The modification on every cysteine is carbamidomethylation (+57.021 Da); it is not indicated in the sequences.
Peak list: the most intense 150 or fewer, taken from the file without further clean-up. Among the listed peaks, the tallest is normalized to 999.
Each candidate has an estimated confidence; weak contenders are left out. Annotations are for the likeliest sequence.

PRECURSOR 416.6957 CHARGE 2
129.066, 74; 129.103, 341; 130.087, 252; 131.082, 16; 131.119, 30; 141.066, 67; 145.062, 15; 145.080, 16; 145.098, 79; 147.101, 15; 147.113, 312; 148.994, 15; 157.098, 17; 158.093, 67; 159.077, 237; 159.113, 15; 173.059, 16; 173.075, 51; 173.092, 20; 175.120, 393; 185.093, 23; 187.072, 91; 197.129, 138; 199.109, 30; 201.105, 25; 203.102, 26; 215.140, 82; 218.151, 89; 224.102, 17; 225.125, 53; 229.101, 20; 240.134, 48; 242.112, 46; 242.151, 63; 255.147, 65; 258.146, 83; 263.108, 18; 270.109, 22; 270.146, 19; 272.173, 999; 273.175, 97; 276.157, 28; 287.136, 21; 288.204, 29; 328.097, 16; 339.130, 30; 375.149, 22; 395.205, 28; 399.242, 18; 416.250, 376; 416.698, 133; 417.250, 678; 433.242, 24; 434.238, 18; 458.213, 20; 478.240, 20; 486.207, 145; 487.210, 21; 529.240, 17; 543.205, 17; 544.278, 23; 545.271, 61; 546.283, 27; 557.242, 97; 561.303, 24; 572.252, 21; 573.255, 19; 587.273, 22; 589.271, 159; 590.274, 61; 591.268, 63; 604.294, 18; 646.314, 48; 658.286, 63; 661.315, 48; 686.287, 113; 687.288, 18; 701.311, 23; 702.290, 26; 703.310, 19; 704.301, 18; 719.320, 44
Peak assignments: 175.12 [y(1) +R]; 272.17 [y(2) +P]; 545.27 [y(5) +TGD]; 646.31 [y(6) +T]; 187.07 [b(2) +DA]; 158.09 [y(1)-NH3]; 255.15 [y(2)-NH3]; 270.11 [b(3)-H2O]; 543.21 [b(6)-H2O]; 159.08 [a(2)]; 416.70 [prec++]; 273.18 [y(2) 13C]
Possible peptides:
  DATTGDPR [0.85]
Modifications: none
Elemental formula: C32H53N11O15
Calculated mass: 831.3723 Da
Bond coverage: 4 of 7
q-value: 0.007
Neutral mass: 831.377 Da

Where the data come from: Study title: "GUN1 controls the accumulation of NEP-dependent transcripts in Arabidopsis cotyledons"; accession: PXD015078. The sample analysed here came from Arabidopsis thaliana. The sample: strain: Col-0; genotype: wild type; material: seedlings (cotyledons); treatment: lincomycin; time: 6 days after sowing; extract: soluble protein fraction. The digestion used trypsin. Which instrument? Q Exactive.